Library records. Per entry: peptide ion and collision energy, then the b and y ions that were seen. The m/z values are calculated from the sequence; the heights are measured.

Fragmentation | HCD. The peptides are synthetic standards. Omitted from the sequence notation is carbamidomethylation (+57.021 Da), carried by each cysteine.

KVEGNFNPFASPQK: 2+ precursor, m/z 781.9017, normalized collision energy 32
147.113	12	y1
228.171	12	b2
275.171	9	y2
357.213	9	b3
372.224	100	y3
395.198	2	b7^2+
414.235	2	b4
443.725	4	b8^2+
459.256	49	y4
528.278	5	b5
530.293	18	y5
675.346	9	b6
677.362	6	y6
774.414	70	y7
789.389	31	b7
886.442	2	b8
888.457	19	y8
1033.510	8	b9
1035.526	14	y9
1104.547	15	b10
1149.569	7	y10
1191.579	18	b11
1206.590	27	y11
1335.633	50	y12
1416.691	3	b13
1434.701	16	y13

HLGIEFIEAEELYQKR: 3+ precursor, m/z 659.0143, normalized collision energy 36
175.119	36	y1
251.150	46	b2
297.672	5	y4^2+
303.214	10	y2
308.172	11	b3
349.187	2	b6^2+
354.214	5	y5^2+
405.729	3	b7^2+
421.256	17	b4
431.272	22	y3
470.250	2	b8^2+
483.256	2	y7^2+
518.775	2	y8^2+
550.298	61	b5
583.296	2	y9^2+
594.336	61	y4
639.838	2	y10^2+
697.367	100	b6
707.420	50	y5
810.451	34	b7
836.462	54	y6
939.493	29	b8
965.505	47	y7
1010.531	12	b9
1036.542	64	y8
1139.573	6	b10
1165.585	56	y9
1268.616	7	b11
1278.669	9	y10
1425.737	5	y11

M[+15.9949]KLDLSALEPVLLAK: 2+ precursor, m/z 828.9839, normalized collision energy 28
147.113	15	y1
218.150	28	y2
276.138	72	b2
331.234	26	y3
389.222	56	b3
444.318	15	y4
504.249	41	b4
557.794	8	b10^2+
607.328	10	b11^2+
617.333	49	b5
640.439	62	y6
663.871	13	b12^2+
704.365	21	b6
720.413	8	b13^2+
755.466	10	y14^2+
769.482	31	y7
775.402	21	b7
882.566	41	y8
888.486	18	b8
953.603	51	y9
1017.529	33	b9
1040.635	100	y10
1153.719	36	y11
1213.650	10	b11
1268.746	69	y12
1326.734	13	b12
1381.830	51	y13
1439.818	8	b13
1510.855	5	b14

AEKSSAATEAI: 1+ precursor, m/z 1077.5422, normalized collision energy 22
503.246	6	b5
574.283	22	b6
645.320	44	b7
662.336	5	y7
746.368	37	b8
875.411	84	b9
877.463	14	y9
946.448	100	b10

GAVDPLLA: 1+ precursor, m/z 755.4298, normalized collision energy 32
129.066	11	b2
203.139	26	y2
228.134	17	b3
316.223	8	y3
343.161	34	b4
413.276	100	y4
440.214	30	b5
528.303	6	y5
553.298	66	b6
666.382	58	b7

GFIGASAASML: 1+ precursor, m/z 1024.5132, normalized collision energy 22
446.240	13	b5
533.272	18	b6
579.281	26	y6
604.309	38	b7
675.346	82	b8
707.339	21	y8
762.378	82	b9
820.423	25	y9
893.419	100	b10

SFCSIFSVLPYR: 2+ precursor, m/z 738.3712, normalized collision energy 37
175.119	19	y1
235.108	32	b2
338.182	3	y2
395.138	11	b3
435.235	38	y3
548.319	21	y4
595.254	2	b5
647.388	10	y5
734.420	34	y6
881.488	100	y7
994.572	18	y8
1081.604	31	y9
1241.635	15	y10

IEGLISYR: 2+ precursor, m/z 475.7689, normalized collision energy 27
175.119	2	y1
243.134	33	b2
300.155	15	b3
338.182	2	y2
413.239	4	b4
425.214	16	y3
538.298	26	y4
651.382	5	y5
708.404	100	y6
837.446	34	y7

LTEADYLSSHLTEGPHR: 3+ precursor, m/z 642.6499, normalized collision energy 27
175.119	5	y1
215.139	31	b2
344.182	3	b3
409.231	2	y3
415.219	2	b4
466.252	12	y4
473.746	3	y8^2+
517.262	3	y9^2+
530.246	2	b5
559.262	2	b10^2+
560.778	14	y10^2+
595.295	4	y5
617.320	14	y11^2+
693.309	1	b6
696.342	10	y6
698.852	19	y12^2+
756.365	28	y13^2+
791.884	48	y14^2+
807.886	2	b15^2+
809.426	6	y7
856.405	100	y15^2+
906.929	46	y16^2+
946.485	4	y8
1033.517	3	y9
1117.516	2	b10
1120.549	8	y10
1233.633	1	y11